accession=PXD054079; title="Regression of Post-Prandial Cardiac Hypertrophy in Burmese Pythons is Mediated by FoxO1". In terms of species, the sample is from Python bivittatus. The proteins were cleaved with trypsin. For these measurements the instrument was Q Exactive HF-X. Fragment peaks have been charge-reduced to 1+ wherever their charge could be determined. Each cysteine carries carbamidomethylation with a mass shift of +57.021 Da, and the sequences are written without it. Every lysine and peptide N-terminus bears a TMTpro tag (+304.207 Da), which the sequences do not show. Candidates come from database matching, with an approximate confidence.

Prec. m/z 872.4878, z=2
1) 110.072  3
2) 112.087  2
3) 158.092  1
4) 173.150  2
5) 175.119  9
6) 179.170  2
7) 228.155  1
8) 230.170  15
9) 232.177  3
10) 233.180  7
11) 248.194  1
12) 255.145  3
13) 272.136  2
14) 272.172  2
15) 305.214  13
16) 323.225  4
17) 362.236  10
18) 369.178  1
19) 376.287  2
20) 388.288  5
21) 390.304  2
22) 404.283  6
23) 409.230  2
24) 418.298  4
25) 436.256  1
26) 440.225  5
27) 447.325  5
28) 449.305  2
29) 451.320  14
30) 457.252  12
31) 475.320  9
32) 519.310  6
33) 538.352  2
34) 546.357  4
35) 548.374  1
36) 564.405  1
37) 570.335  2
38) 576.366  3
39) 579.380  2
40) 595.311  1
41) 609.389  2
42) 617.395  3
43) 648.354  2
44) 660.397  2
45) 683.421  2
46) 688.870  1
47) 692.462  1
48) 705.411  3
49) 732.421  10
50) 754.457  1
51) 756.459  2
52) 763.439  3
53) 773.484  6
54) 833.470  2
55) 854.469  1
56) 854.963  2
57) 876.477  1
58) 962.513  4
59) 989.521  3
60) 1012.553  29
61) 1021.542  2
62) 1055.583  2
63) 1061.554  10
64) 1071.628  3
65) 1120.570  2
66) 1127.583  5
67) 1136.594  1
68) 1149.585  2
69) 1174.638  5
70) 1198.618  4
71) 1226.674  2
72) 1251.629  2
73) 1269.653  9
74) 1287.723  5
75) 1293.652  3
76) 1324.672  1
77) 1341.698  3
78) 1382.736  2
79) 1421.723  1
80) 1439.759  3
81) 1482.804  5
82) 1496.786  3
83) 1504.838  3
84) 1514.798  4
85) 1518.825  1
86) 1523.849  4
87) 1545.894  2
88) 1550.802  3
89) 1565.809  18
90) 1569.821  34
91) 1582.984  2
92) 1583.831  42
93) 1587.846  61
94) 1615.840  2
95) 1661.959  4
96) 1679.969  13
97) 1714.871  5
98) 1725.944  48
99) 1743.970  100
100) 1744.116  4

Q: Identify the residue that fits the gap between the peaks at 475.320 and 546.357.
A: The difference is 71.037, which corresponds to alanine (A), residue mass 71.037.

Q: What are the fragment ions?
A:
- y1, 175.119
- y4, 457.252
- y5, 570.335
- y6, 683.421
- y7, 754.457
- y10, 1012.553
- y11, 1127.583
- y12, 1198.618
- y13, 1269.653
- y14, 1382.736
- b1, 362.236
- b2, 475.320
- b3, 546.357
- b4, 617.395
- b5, 732.421
- b7, 876.477
- b9, 1061.554
- b10, 1174.638
- b11, 1287.723
- y1-NH3, 158.092
- y2-NH3, 272.136
- y4-NH3, 440.225
- a2, 447.325
- p, 1743.970
- imm R-NH3, 112.087
- tag ion, 305.214

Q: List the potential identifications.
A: GIAADGSNALLPANR [0.99]

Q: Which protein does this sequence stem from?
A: RNA polymerase II-associated protein 3 (RPAP3, A0A9F2WJL9), residues 306 to 320.